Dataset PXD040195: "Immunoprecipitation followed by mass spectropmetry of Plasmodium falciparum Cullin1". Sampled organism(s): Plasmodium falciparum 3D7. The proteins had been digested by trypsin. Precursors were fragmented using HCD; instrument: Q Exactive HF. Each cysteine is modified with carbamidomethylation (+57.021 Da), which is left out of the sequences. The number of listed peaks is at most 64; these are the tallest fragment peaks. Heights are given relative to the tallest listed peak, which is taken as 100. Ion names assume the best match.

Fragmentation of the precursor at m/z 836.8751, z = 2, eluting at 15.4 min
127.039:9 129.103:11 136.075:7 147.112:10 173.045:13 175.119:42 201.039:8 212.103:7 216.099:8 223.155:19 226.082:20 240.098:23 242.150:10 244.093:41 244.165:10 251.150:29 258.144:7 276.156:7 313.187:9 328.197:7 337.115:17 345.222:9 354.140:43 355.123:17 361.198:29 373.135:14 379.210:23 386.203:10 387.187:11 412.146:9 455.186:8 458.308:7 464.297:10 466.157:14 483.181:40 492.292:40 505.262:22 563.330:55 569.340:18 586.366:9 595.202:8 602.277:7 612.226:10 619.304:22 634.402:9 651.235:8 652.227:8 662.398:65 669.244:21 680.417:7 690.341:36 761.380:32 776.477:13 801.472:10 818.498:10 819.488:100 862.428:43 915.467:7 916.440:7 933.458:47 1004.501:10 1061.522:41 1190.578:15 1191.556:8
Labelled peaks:
- y1 +K, 147.112
- y2 +E, 276.156
- y4 +TQ, 505.262
- y5 +N, 619.304
- y6 +A, 690.341
- y7 +A, 761.380
- y8 +T, 862.428
- y9 +A, 933.458
- y10 +A, 1004.501
- y11 +G, 1061.522
- b2 +[Gln->pyro-Glu]-QQ, 240.098
- b3 +N, 354.140
- b4 +E, 483.181
- b5 +E, 612.226
- b6 +G, 669.244
- y1-H2O, 129.103
- y2-H2O, 258.144
- y3-H2O, 386.203
- y3-NH3, 387.187
- y5-NH3, 602.277
- y9-NH3, 916.440
- b3-NH3, 337.115
- b4-NH3, 466.157
- b5-NH3, 595.202
- b6-H2O, 651.235
- b6-NH3, 652.227
- a2, 212.103
- a4, 455.186
- NT internal, 216.099
- NE-H2O internal, 226.082
- NE internal, 244.093
- NEE-H2O internal, 355.123
- NEE internal, 373.135
Top hit: [Gln->pyro-Glu]-QQNEEGAATAANTQEK
Reliability: very high, 99%
Modifications: cyclisation to pyroglutamate on the N-terminus | Elemental formula: C66H105N21O30 | Error: +1.2 ppm | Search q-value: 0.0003 | Residues the ladder does not order: Q1-Q2, T13-Q14